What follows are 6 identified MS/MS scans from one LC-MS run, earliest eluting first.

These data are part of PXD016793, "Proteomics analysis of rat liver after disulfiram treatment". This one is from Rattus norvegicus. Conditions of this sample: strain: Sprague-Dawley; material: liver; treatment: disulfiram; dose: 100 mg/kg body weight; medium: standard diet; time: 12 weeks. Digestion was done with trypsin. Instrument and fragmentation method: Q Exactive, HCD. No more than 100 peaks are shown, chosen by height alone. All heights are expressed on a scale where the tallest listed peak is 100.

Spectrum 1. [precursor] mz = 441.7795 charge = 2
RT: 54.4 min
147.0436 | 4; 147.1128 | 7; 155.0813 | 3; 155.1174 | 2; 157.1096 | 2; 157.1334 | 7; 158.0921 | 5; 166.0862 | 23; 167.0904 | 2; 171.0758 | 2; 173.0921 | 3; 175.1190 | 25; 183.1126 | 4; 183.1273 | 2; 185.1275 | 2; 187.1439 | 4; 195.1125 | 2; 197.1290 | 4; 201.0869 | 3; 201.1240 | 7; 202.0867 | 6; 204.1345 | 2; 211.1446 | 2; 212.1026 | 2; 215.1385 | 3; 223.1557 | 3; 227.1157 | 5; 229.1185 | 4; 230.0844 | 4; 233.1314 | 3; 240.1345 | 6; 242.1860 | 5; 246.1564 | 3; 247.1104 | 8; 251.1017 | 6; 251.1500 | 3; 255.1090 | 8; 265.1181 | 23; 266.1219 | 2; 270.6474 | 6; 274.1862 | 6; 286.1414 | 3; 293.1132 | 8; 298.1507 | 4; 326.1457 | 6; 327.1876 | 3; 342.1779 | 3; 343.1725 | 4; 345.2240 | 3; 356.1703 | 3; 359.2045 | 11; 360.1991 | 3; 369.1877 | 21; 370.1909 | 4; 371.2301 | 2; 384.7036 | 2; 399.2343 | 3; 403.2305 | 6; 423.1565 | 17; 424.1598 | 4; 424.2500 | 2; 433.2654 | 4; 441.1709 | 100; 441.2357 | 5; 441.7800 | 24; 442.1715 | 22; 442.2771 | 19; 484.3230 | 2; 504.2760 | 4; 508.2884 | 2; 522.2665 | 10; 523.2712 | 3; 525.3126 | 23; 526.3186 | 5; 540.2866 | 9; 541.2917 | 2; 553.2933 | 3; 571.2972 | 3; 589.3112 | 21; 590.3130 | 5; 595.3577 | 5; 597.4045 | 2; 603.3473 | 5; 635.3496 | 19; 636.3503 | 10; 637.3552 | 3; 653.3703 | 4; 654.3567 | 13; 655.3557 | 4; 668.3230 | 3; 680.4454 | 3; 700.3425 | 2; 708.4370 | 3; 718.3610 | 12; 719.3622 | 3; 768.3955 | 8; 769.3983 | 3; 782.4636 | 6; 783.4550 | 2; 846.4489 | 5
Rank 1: RELPVLR (strong)
Calculated monoisotopic mass: 881.5447 Da
Precursor error: -0.3 ppm
Share of listed intensity explained: 12%
Bonds covered: 4 of 6
Protein match: Dimethylglycine dehydrogenase, mitochondrial (Dmgdh, Q63342)
Marked peaks: 175.1190 y1; 484.3230 y4; 597.4045 y5; 399.2343 b3; 595.3577 b5; 708.4370 b6; 157.1096 y1-H2O; 158.0921 y1-NH3; 240.1345 b4-NH3^2+; 680.4454 a6; 433.2654 precursor-NH3^2+; 441.7800 precursor^2+

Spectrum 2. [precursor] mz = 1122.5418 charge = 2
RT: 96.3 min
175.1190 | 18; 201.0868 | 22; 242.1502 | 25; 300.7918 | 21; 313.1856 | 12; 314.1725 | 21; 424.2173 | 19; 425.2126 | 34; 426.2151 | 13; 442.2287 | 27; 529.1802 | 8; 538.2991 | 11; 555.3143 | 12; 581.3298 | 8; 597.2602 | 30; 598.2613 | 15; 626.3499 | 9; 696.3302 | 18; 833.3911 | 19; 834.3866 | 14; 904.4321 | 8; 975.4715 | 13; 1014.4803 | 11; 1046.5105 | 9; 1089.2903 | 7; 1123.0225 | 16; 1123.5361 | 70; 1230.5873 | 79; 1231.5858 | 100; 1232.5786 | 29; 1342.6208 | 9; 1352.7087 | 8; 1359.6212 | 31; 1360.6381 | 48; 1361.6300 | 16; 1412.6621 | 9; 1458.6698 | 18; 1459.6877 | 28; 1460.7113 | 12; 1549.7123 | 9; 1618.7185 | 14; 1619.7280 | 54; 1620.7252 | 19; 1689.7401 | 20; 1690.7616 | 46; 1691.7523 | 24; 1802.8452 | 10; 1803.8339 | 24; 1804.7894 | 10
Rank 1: EALQLAC[+57.0215]VEPSAAAHVGDSYR (very strong)
Calculated monoisotopic mass: 2243.0641 Da
Precursor error: +2.2 ppm
Share of listed intensity explained: 57%
Bonds covered: 15 of 20
Protein match: Haloacid dehalogenase-like hydrolase domain-containing protein 3 (Hdhd3, A6J7V3)
Marked peaks: 175.1190 y1; 425.2126 y3; 597.2602 y5; 696.3302 y6; 833.3911 y7; 904.4321 y8; 975.4715 y9; 1046.5105 y10; 1230.5873 y12; 1359.6212 y13; 1618.7185 y15; 1689.7401 y16; 1802.8452 y17; 201.0868 b2; 314.1725 b3; 442.2287 b4; 555.3143 b5; 626.3499 b6; 1014.4803 b9; 1342.6208 y13-NH3; 424.2173 b4-H2O; 242.1502 int LQ; 313.1856 int ALQ; 426.2151 y3 isotope; 598.2613 y5 isotope; 1231.5858 y12 isotope; 1232.5786 y12 2nd isotope

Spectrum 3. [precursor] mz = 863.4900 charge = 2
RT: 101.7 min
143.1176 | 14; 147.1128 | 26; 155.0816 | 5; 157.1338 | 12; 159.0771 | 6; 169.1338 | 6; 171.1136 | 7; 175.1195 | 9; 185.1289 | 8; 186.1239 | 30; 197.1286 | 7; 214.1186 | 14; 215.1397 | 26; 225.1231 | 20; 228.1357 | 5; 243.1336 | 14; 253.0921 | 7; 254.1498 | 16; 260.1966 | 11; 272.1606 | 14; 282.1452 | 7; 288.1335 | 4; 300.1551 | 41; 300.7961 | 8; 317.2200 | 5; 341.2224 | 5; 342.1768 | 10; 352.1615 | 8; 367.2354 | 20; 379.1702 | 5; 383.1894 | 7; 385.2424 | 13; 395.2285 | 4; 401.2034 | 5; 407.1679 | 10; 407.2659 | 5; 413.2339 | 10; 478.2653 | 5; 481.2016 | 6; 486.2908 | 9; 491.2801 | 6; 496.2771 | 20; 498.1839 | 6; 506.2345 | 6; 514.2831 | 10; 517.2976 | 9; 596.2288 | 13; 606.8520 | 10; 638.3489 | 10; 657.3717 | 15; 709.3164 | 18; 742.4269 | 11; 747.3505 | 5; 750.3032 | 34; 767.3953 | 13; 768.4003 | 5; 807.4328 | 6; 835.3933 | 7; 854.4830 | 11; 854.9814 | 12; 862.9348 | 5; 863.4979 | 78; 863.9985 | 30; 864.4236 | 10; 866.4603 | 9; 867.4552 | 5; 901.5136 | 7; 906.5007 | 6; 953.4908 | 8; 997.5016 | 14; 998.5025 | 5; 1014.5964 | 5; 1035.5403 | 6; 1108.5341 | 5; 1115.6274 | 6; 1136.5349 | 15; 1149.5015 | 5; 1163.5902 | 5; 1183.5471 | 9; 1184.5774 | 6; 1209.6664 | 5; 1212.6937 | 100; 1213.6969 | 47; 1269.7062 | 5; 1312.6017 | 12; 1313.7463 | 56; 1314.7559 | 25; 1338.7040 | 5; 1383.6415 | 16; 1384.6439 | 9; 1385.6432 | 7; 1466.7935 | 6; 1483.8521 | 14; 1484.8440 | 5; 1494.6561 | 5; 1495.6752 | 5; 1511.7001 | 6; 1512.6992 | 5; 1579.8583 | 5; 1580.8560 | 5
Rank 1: ELGITPTIIRDEQLK (very strong)
Calculated monoisotopic mass: 1724.9672 Da
Precursor error: -1.0 ppm
Share of listed intensity explained: 48%
Bonds covered: 11 of 14
Protein match: Aminopeptidase-like 1 (Npepl1, A0A8I5Y6D5)
Marked peaks: 147.1128 y1; 260.1966 y2; 517.2976 y4; 901.5136 y7; 1014.5964 y8; 1115.6274 y9; 1212.6937 y10; 606.8520 y10^2+; 1313.7463 y11; 657.3717 y11^2+; 1483.8521 y13; 742.4269 y13^2+; 243.1336 b2; 300.1551 b3; 413.2339 b4; 514.2831 b5; 1209.6664 b11; 1338.7040 b12; 1466.7935 b13; 1579.8583 b14; 225.1231 b2-H2O; 282.1452 b3-H2O; 395.2285 b4-H2O; 496.2771 b5-H2O; 215.1397 a2; 272.1606 a3; 385.2424 a4; 486.2908 a5; 854.4830 precursor-H2O^2+; 143.1176 int LG-CO; 171.1136 int LG; 854.9814 precursor-H2O^2+ isotope; 1213.6969 y10 isotope; 1314.7559 y11 isotope; 1484.8440 y13 isotope; 1580.8560 b14 isotope

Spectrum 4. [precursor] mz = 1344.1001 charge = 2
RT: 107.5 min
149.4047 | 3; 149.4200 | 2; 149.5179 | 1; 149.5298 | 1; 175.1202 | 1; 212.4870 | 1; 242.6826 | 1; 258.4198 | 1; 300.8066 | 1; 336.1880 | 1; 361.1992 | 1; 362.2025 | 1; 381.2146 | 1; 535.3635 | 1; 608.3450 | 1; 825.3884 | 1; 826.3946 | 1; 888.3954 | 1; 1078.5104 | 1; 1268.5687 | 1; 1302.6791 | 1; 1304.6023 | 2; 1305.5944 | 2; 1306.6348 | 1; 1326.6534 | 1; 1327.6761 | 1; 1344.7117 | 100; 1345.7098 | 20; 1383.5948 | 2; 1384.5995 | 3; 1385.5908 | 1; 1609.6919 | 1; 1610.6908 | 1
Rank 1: [-17.0265]-QREPTMVWQEDPEPEDENLYAK (strong)
Calculated monoisotopic mass: 2686.1857 Da
Precursor error: -0.0 ppm
Share of listed intensity explained: 10%
Bonds covered: 6 of 21
Protein match: NADH dehydrogenase [ubiquinone] 1 beta subcomplex subunit 11, mitochondrial (Ndufb11, A6JZT7)
Marked peaks: 381.2146 y3; 608.3450 y5; 1078.5104 y9; 1304.6023 y11; 825.3884 b7; 1268.5687 b10; 1383.5948 b11; 1609.6919 b13; 826.3946 b7 isotope; 1305.5944 y11 isotope; 1384.5995 b11 isotope; 1385.5908 b11 2nd isotope; 1610.6908 b13 isotope

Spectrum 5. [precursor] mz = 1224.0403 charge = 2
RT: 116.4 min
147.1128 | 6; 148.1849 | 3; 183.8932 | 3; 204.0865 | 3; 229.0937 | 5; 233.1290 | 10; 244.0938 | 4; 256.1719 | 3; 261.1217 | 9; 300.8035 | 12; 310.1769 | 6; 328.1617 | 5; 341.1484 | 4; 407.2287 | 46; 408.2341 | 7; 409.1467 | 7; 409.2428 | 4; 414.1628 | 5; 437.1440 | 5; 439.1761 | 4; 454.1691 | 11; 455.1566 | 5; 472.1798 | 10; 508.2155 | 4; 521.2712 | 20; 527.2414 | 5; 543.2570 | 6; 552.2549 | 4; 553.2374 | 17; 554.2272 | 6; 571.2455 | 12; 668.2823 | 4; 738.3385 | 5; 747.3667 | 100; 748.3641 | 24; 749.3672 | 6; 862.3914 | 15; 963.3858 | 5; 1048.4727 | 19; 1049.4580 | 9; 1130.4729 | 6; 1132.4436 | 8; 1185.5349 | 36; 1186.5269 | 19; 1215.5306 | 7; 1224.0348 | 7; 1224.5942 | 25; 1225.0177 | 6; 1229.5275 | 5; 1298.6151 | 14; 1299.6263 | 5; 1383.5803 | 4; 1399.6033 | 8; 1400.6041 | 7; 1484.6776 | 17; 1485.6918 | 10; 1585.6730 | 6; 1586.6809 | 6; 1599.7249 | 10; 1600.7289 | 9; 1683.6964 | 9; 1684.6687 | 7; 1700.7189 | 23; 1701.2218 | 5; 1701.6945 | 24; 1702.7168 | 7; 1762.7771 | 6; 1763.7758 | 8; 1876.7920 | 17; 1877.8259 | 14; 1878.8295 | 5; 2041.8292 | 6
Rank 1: ENNNVNYDWIHWDPENPYK (very strong)
Calculated monoisotopic mass: 2446.0614 Da
Precursor error: +1.9 ppm
Share of listed intensity explained: 70%
Bonds covered: 15 of 18
Protein match: 1,4-alpha-glucan branching enzyme (Gbe1, A0A0G2JTB2)
Marked peaks: 147.1128 y1; 310.1769 y2; 407.2287 y3; 521.2712 y4; 747.3667 y6; 862.3914 y7; 1048.4727 y8; 1185.5349 y9; 1298.6151 y10; 1484.6776 y11; 1599.7249 y12; 1762.7771 y13; 244.0938 b2; 472.1798 b4; 571.2455 b5; 963.3858 b8; 1399.6033 b11; 1585.6730 b12; 1700.7189 b13; 454.1691 b4-H2O; 455.1566 b4-NH3; 553.2374 b5-H2O; 554.2272 b5-NH3; 1132.4436 b9-NH3; 1683.6964 b13-NH3; 1215.5306 precursor-NH3^2+; 1224.0348 precursor^2+; 229.0937 int NN; 233.1290 int PY-CO; 261.1217 int PY; 328.1617 int NNV; 341.1484 int PEN; 552.2549 int DWIH; 408.2341 y3 isotope; 748.3641 y6 isotope; 749.3672 y6 2nd isotope; 1299.6263 y10 isotope; 1400.6041 b11 isotope; 1485.6918 y11 isotope; 1586.6809 b12 isotope; 1600.7289 y12 isotope; 1763.7758 y13 isotope

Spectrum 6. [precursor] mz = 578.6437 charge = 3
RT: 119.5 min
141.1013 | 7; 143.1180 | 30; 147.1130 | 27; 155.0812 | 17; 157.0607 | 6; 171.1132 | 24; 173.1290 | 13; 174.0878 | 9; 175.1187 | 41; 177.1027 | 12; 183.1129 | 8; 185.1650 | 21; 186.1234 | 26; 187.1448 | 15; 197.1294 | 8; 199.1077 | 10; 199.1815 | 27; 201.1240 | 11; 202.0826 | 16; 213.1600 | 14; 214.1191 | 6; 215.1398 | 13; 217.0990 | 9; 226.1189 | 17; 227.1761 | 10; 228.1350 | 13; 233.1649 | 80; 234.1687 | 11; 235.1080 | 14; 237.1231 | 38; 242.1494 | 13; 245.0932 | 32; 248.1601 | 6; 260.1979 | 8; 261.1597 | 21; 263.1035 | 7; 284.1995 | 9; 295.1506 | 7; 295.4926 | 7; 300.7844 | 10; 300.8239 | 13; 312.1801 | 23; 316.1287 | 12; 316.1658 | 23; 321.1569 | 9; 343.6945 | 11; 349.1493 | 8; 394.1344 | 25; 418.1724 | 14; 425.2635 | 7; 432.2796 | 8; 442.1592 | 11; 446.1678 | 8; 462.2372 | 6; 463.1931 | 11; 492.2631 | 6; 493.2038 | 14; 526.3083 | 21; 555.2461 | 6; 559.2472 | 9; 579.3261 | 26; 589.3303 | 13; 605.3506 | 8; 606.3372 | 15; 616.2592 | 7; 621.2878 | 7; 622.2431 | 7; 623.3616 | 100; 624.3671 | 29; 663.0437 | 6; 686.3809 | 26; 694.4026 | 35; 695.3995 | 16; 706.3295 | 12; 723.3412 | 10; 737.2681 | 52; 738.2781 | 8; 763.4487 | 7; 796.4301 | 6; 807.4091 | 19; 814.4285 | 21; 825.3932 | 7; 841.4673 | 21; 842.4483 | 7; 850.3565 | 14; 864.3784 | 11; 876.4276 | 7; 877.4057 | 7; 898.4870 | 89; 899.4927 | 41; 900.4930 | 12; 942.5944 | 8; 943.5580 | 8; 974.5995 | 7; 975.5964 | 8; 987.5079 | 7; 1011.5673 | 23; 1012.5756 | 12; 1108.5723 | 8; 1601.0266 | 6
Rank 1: FLNSGGFIGFAPTIHR (very strong)
Calculated monoisotopic mass: 1732.9049 Da
Precursor error: +2.5 ppm
Share of listed intensity explained: 43%
Bonds covered: 11 of 15
Protein match: Multifunctional procollagen lysine hydroxylase and glycosyltransferase LH3 (Plod3, Q5U367)
Marked peaks: 175.1187 y1; 312.1801 y2; 425.2635 y3; 526.3083 y4; 623.3616 y5; 694.4026 y6; 841.4673 y7; 898.4870 y8; 1011.5673 y9; 261.1597 b2; 462.2372 b4; 723.3412 b7; 295.1506 y2-NH3; 605.3506 y5-H2O; 606.3372 y5-NH3; 559.2472 b6-NH3; 706.3295 b7-NH3; 876.4276 b9-NH3; 233.1649 a2; 202.0826 int SGG; 316.1658 int FAP; 349.1493 int SGGF; 234.1687 a2 isotope; 624.3671 y5 isotope; 695.3995 y6 isotope; 899.4927 y8 isotope; 900.4930 y8 2nd isotope; 1012.5756 y9 isotope